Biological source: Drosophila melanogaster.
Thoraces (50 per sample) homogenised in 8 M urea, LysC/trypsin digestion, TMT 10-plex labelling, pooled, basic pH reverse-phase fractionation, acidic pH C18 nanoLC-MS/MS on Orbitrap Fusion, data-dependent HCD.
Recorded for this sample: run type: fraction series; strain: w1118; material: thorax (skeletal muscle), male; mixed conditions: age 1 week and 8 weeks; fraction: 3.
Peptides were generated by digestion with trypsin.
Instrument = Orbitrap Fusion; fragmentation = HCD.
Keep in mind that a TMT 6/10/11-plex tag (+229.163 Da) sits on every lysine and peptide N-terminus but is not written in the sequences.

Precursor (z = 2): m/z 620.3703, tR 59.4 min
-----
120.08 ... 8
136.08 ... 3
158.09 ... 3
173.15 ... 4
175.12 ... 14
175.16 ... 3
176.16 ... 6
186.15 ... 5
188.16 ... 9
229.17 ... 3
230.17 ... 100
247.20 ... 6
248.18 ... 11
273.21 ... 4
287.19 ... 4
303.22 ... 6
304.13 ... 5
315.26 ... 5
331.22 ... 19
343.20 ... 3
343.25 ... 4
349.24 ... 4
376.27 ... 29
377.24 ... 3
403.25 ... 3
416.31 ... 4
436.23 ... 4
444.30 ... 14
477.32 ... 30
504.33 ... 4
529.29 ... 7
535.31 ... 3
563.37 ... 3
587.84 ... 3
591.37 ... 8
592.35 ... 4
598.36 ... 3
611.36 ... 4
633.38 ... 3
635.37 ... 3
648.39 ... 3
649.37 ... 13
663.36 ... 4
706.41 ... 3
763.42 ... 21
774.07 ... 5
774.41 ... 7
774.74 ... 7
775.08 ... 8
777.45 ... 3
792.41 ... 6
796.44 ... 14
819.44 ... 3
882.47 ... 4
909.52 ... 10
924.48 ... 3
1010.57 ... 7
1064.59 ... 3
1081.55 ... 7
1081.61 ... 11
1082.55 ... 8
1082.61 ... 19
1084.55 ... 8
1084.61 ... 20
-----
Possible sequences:
1. TLFGDTK | 99%
PTMs: only the fixed ones | Theoretical neutral mass: 1238.7276 Da | Precursor error: -1.3 ppm | Bonds covered: 6 of 6 | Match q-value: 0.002 | From protein: RE14391p (Sec63, Q9VS57) | Residues: 480-486 | Measured neutral mass: 1238.726 Da
Fragment assignments:
-----
120.08 ... 8 (immonium F)
136.08 ... 3 (none)
158.09 ... 3 (none)
173.15 ... 4 (none)
175.12 ... 14 (none)
175.16 ... 3 (none)
176.16 ... 6 (none)
186.15 ... 5 (none)
188.16 ... 9 (none)
229.17 ... 3 (none)
230.17 ... 100 (whole tag)
247.20 ... 6 (none)
248.18 ... 11 (none)
273.21 ... 4 (none)
287.19 ... 4 (none)
303.22 ... 6 (a1)
304.13 ... 5 (none)
315.26 ... 5 (none)
331.22 ... 19 (b1)
343.20 ... 3 (none)
343.25 ... 4 (none)
349.24 ... 4 (none)
376.27 ... 29 (y1)
377.24 ... 3 (none)
403.25 ... 3 (none)
416.31 ... 4 (a2)
436.23 ... 4 (none)
444.30 ... 14 (b2)
477.32 ... 30 (y2)
504.33 ... 4 (none)
529.29 ... 7 (none)
535.31 ... 3 (none)
563.37 ... 3 (a3)
587.84 ... 3 (none)
591.37 ... 8 (b3)
592.35 ... 4 (y3)
598.36 ... 3 (none)
611.36 ... 4 (precursor-H2O^2)
633.38 ... 3 (none)
635.37 ... 3 (none)
648.39 ... 3 (b4)
649.37 ... 13 (y4)
663.36 ... 4 (none)
706.41 ... 3 (none)
763.42 ... 21 (b5)
774.07 ... 5 (none)
774.41 ... 7 (none)
774.74 ... 7 (none)
775.08 ... 8 (none)
777.45 ... 3 (none)
792.41 ... 6 (none)
796.44 ... 14 (y5)
819.44 ... 3 (none)
882.47 ... 4 (none)
909.52 ... 10 (y6)
924.48 ... 3 (none)
1010.57 ... 7 (none)
1064.59 ... 3 (none)
1081.55 ... 7 (none)
1081.61 ... 11 (none)
1082.55 ... 8 (none)
1082.61 ... 19 (none)
1084.55 ... 8 (none)
1084.61 ... 20 (none)
-----